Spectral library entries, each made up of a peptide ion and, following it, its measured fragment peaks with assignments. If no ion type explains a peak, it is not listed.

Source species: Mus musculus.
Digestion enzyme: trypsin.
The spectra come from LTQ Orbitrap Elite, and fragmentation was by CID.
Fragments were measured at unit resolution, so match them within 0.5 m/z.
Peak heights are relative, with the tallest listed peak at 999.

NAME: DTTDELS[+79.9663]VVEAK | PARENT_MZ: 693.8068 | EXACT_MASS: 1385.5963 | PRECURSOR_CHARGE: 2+
No.	MZ	Rel. Int.	label
1	347.2	172	y3
2	446.3	198	y4
3	562.3	97	b5
4	586.0	321	y10++
5	614.4	70	y6-H3PO4
6	645.0	999	prec-H3PO4++
7	675.5	791	b6
8	684.7	397	prec-H2O++
9	712.2	307	y6
10	825.4	164	y7
11	826.5	100	y7 isotope
12	843.4	150	b8-H3PO4
13	844.4	86	b8-H3PO4 isotope
14	942.4	158	b9-H3PO4
15	943.4	99	b9-H3PO4 isotope
16	1040.4	118	b9
17	1069.5	85	y9
18	1070.4	71	y9 isotope
19	1169.5	88	b10
Estimated confidence: 99%

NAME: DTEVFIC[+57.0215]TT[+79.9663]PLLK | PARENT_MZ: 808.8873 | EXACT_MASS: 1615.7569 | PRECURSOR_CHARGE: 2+
No.	MZ	Rel. Int.	label
1	328.0	152	b3-H2O
2	445.2	329	b4
3	470.3	669	y4
4	471.4	219	y4 isotope
5	564.3	403	a5
6	574.3	178	b5-H2O
7	592.1	588	b5
8	651.4	388	y5
9	652.5	186	y5 isotope
10	687.3	264	b6-H2O
11	701.0	173	y11++
12	705.3	904	b6
13	706.4	289	b6 isotope
14	752.3	377	y6
15	760.2	579	prec-H3PO4++
16	865.4	302	b7
17	895.4	572	y7-NH3
18	896.4	200	y7-NH3 isotope
19	912.4	999	y7
20	913.5	461	y7 isotope
21	966.4	360	b8
22	1025.4	837	y8
23	1026.5	317	y8 isotope
24	1049.5	238	b9-H3PO4
25	1050.5	142	b9-H3PO4 isotope
26	1172.5	838	y9
27	1173.5	563	y9 isotope
28	1271.6	174	y10
29	1470.5	213	b12
30	1471.6	208	b12 isotope
Estimated confidence: 98%